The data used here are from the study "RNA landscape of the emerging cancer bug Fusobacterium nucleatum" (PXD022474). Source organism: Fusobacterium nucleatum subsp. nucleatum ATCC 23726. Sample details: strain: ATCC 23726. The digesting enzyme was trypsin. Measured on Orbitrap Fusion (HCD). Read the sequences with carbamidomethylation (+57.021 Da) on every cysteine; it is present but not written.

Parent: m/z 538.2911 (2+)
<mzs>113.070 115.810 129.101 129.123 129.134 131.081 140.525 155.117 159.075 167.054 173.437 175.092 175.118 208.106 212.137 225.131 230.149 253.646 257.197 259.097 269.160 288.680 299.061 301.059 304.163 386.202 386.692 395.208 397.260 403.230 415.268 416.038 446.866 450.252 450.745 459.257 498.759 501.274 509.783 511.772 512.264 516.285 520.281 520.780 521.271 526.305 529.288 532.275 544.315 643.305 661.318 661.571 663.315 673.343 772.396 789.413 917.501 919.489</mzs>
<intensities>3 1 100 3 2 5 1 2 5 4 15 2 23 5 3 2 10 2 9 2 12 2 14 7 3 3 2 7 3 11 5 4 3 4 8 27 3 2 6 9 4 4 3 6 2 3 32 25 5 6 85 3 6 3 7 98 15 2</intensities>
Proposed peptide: GTKKEEVER [very strong, 99%]
Modifications: none | Mass error: +0.7 ppm | Bonds covered: 8 of 8 | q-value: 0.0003 | From protein: Elongation factor Tu (tuf, Q8R603) | Protein positions: 281-289 | Organism: Fusobacterium nucleatum | Observed mass: 1074.568 Da
Peak identities: a2 at 131.08, b2 at 159.08, y1 at 175.12, int. TK at 230.15, int. KK at 257.20, b3-H2O at 269.16, y2 at 304.16, y3-NH3 at 386.20, y6-NH3^2+ at 386.69, y6^2+ at 395.21, b4-H2O at 397.26, y3 at 403.23, b4 at 415.27, y7-H2O^2+ at 450.25, y7-NH3^2+ at 450.75, y7^2+ at 459.26, y8-NH3^2+ at 501.27, y8^2+ at 509.78, b5-H2O at 526.31, precursor-H2O^2+ at 529.29, y4 at 532.28, b5 at 544.32, y5-H2O at 643.31, y5 at 661.32, b6 at 673.34, y6-NH3 at 772.40, y6 at 789.41, y7 at 917.50